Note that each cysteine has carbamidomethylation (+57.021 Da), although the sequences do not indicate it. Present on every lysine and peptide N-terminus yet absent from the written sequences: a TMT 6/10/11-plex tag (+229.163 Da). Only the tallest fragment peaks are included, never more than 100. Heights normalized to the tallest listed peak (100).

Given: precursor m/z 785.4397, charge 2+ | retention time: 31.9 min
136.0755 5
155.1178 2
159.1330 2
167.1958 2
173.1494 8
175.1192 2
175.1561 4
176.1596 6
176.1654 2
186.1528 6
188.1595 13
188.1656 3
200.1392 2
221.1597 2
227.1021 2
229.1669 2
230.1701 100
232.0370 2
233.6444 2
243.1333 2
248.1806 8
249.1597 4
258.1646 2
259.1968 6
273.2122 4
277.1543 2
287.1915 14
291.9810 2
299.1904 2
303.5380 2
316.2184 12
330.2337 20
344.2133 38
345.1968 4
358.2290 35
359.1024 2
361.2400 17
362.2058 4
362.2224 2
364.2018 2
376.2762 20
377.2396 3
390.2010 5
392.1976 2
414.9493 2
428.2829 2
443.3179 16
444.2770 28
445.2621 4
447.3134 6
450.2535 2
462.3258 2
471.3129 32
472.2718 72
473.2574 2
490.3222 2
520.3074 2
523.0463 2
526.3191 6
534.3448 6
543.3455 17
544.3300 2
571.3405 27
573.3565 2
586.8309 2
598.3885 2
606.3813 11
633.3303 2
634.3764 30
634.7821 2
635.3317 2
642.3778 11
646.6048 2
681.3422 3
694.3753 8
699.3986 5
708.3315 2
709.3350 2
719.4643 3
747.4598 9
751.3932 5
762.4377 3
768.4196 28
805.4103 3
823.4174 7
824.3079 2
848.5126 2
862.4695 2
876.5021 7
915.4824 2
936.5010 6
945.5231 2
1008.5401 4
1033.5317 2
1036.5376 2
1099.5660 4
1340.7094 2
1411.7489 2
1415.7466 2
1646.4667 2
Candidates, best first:
- GALYLECSAK (99%)
PTMs: only the fixed ones
Chemical formula: C64[13C]8H118N14[15N]2O20S
Intensity explained: 45%
Cleavages seen: 9 of 9
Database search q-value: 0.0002
Protein: RCG21806 (Rhof, A6J167)
Protein positions: 167-176
Species: Rattus norvegicus
Measured neutral mass: 1568.865 Da
Stretches of unproven order: none
Peak labels:
cleaved tag	230.1701
b2	358.2290
b3	471.3129
b4	634.3764
a2	330.2337
y1	376.2762
a3	443.3179
b1	287.1915
a4	606.3813
b5	747.4598
y4	694.3753
b6	876.5021
y5	823.4174
y6	936.5010
a1	259.1968
y2	447.3134
y3	534.3448
imm(Y)	136.0755
y7	1099.5660
a7	1008.5401
a5	719.4643
y5-18	805.4103
b7	1036.5376
a6	848.5126

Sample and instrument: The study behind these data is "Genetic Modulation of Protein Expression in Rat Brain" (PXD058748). Derived from Rattus norvegicus. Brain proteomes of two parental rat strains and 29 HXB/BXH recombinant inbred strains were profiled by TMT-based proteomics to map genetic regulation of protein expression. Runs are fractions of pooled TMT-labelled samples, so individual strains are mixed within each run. Proteins were proteolysed with trypsin. How were the spectra acquired? On Orbitrap Fusion, using HCD.